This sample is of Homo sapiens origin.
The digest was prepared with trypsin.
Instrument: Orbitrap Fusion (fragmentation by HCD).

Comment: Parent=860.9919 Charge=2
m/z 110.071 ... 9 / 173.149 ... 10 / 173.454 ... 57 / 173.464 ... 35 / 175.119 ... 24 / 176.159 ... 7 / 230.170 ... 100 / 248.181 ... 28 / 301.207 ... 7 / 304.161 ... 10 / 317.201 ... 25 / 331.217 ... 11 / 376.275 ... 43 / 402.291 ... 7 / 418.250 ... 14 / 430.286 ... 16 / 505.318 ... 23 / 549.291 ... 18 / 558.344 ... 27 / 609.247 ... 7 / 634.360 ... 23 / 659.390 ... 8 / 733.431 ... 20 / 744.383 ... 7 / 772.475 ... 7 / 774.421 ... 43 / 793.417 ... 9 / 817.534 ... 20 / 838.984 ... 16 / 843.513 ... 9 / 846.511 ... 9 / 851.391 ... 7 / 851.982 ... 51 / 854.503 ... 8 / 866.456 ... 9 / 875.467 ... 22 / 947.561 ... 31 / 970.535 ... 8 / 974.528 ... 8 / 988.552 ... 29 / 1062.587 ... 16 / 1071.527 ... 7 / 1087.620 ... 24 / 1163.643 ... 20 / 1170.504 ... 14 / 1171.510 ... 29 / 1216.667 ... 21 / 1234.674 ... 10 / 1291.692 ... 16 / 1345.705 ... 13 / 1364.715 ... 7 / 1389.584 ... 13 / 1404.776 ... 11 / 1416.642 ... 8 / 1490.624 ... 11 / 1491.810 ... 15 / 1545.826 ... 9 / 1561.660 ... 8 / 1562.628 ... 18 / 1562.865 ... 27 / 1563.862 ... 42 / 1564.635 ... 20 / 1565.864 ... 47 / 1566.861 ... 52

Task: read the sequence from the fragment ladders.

The precursor sits at m/z 860.9919 with charge 2+, so the neutral mass is 1719.969 Da.

Start at 19.018 (water plus a proton) and follow the y series from the C-terminus:
y1 376.275: +357.257 = K(+229.16)
y2 505.318: +129.043 = E
y3 634.360: +129.042 = E
y4 733.431: +99.071 = V
y5 846.511: +113.080 = L/I
y6 947.561: +101.050 = T
y7 1062.587: +115.026 = D
y8 1163.643: +101.056 = T
y9 1291.692: +128.049 = Q
y10 1404.776: +113.084 = L/I
Subtracting the last y ion from MH+: 316.20 = S with the terminal +229.16

b series from the N-terminal end, starting value H+ (1.007):
b1 317.201: +316.194 = S with the terminal +229.16
b2 430.286: +113.085 = L/I
b3 558.344: +128.058 = Q
b4 659.390: +101.046 = T
b5 774.421: +115.031 = D
b6 875.467: +101.046 = T
b7 988.552: +113.085 = L/I
b8 1087.620: +99.068 = V
b9 1216.667: +129.047 = E
b10 1345.705: +129.038 = E
Whole peptide (MH+, less water) minus the last b ion: 357.26 = K(+229.16)

[TMT6plex]-SLQTDTIVEEK[TMT6plex] matches; calculated mass 1719.966 Da. The ladders do not distinguish L from I.

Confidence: almost certain, 99%
Assignments: 230.170: tag ion, 317.201: b(1), 376.275: y(1), 402.291: a(2), 430.286: b(2), 505.318: y(2), 558.344: b(3), 634.360: y(3), 659.390: b(4), 733.431: y(4), 774.421: b(5), 846.511: y(5), 851.982: p-18^2, 875.467: b(6), 947.561: y(6), 970.535: b(7)-18, 988.552: b(7), 1062.587: y(7), 1087.620: b(8), 1163.643: y(8), 1216.667: b(9), 1291.692: y(9), 1345.705: b(10), 1404.776: y(10)